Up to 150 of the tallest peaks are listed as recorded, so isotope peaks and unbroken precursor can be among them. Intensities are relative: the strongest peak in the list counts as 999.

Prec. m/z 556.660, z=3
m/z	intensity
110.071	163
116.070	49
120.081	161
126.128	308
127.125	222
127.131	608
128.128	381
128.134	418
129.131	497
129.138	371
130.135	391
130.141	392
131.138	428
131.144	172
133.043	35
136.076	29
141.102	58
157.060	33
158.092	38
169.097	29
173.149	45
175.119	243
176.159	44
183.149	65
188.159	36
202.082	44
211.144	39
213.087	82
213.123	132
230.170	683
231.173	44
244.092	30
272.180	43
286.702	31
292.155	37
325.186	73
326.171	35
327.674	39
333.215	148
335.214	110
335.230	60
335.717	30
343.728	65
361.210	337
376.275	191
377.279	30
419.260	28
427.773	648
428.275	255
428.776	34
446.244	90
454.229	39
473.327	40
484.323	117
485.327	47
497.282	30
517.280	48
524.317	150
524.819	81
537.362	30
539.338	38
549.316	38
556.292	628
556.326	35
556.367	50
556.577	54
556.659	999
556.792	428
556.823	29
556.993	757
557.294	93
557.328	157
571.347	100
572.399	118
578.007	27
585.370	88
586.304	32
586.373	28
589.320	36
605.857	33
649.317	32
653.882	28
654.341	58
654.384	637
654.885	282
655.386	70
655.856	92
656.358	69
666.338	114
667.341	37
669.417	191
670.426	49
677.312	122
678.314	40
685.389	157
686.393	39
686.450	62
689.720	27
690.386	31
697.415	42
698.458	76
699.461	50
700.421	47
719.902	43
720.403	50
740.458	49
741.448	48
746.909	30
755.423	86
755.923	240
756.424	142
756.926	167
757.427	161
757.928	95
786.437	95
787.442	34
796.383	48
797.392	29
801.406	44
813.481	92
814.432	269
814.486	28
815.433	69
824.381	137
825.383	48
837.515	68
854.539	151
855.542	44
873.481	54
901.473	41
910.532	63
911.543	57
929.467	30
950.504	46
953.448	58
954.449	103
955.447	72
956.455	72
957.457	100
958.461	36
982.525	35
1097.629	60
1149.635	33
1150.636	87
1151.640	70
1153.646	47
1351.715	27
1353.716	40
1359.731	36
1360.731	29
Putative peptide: [TMT6plex]-MPINEPAPGRK[TMT6plex]
Assignment confidence: 99%
Mods: a TMT 6/10/11-plex tag on the N-terminus and a TMT 6/10/11-plex tag on K11
Explained intensity: 61%
Bond coverage: 7 of 10
Residues the ladder does not order: P6-A7, P8-R10
What each peak is: y1 = 376.275; y4 = 686.450; y4++ = 343.728; y6 = 854.539; y6++ = 427.773; y8 = 1097.629; y8++ = 549.316; y9++ = 605.857; y10++ = 654.384; b1 = 361.210; b3 = 571.347; b4 = 685.389; b5 = 814.432; b7 = 982.525; y4-NH3 = 669.417; y4-NH3++ = 335.214; y5-NH3 = 740.458; y6-NH3 = 837.515; y6-NH3++ = 419.260; a1 = 333.215; a5 = 786.437; precursor+++ = 556.659; int(PIN) = 325.186; int(PINE) = 454.229; cleaved tag = 230.170; reporter ion = 126.128; reporter ion = 127.125; reporter ion = 127.131; reporter ion = 128.128; reporter ion = 128.134; reporter ion = 129.131; reporter ion = 129.138; reporter ion = 130.135; reporter ion = 130.141; reporter ion = 131.138; reporter ion = 131.144; cleaved tag isotope = 231.173; y4-NH3++ isotope = 335.717; y1 isotope = 377.279; y6++ isotope = 428.275; y6++ 2nd isotope = 428.776; precursor+++ isotope = 556.993; precursor+++ 2nd isotope = 557.328; y10++ isotope = 654.885; y10++ 2nd isotope = 655.386; y4-NH3 isotope = 670.426; b4 isotope = 686.393; a5 isotope = 787.442; b5 isotope = 815.433; y6 isotope = 855.542

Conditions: Sample species: Mus musculus. Experimental condition: strain: C57BL/6N; sex: male and female mixed in TMT set. The proteins were cleaved with trypsin. Tandem mass spectra were obtained on Orbitrap Exploris 240 by means of HCD fragmentation.